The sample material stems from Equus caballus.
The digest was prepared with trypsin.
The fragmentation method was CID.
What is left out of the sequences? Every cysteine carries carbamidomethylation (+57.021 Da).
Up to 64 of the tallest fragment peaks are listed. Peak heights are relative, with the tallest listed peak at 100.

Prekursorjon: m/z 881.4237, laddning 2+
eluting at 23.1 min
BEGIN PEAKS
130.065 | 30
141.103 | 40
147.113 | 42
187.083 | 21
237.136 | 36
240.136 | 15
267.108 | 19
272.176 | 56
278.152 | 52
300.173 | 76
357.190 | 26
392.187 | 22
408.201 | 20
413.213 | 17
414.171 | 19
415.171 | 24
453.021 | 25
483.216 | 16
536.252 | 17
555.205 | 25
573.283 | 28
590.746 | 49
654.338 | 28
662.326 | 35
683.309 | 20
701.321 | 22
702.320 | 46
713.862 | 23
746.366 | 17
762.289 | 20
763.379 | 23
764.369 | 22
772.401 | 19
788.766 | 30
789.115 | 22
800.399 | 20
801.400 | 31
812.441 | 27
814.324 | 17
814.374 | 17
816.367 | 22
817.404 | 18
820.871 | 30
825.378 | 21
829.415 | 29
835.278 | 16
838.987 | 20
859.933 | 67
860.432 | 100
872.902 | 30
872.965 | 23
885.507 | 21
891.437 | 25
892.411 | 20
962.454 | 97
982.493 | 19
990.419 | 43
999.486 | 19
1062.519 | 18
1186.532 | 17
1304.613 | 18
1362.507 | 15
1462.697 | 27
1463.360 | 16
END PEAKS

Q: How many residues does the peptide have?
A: 15 amino acid residues.

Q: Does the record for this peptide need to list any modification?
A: Negative.

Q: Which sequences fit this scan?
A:
- LWGTQDVAQDIQEMK (confidence 0.99)

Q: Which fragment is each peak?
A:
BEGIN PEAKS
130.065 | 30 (?)
141.103 | 40 (?)
147.113 | 42 (y1)
187.083 | 21 (?)
237.136 | 36 (?)
240.136 | 15 (?)
267.108 | 19 (?)
272.176 | 56 (a2)
278.152 | 52 (y2)
300.173 | 76 (b2)
357.190 | 26 (b3)
392.187 | 22 (?)
408.201 | 20 (?)
413.213 | 17 (?)
414.171 | 19 (?)
415.171 | 24 (?)
453.021 | 25 (?)
483.216 | 16 (?)
536.252 | 17 (?)
555.205 | 25 (?)
573.283 | 28 (?)
590.746 | 49 (?)
654.338 | 28 (?)
662.326 | 35 (?)
683.309 | 20 (b6-H2O)
701.321 | 22 (b6)
702.320 | 46 (?)
713.862 | 23 (?)
746.366 | 17 (?)
762.289 | 20 (?)
763.379 | 23 (y6)
764.369 | 22 (?)
772.401 | 19 (a7)
788.766 | 30 (?)
789.115 | 22 (?)
800.399 | 20 (b7)
801.400 | 31 (?)
812.441 | 27 (?)
814.324 | 17 (?)
814.374 | 17 (?)
816.367 | 22 (y14-NH3++)
817.404 | 18 (?)
820.871 | 30 (?)
825.378 | 21 (?)
829.415 | 29 (?)
835.278 | 16 (?)
838.987 | 20 (?)
859.933 | 67 (?)
860.432 | 100 (?)
872.902 | 30 (precursor-NH3++)
872.965 | 23 (?)
885.507 | 21 (?)
891.437 | 25 (y7)
892.411 | 20 (?)
962.454 | 97 (y8)
982.493 | 19 (?)
990.419 | 43 (?)
999.486 | 19 (b9)
1062.519 | 18 (?)
1186.532 | 17 (?)
1304.613 | 18 (y11)
1362.507 | 15 (?)
1462.697 | 27 (y13)
1463.360 | 16 (?)
END PEAKS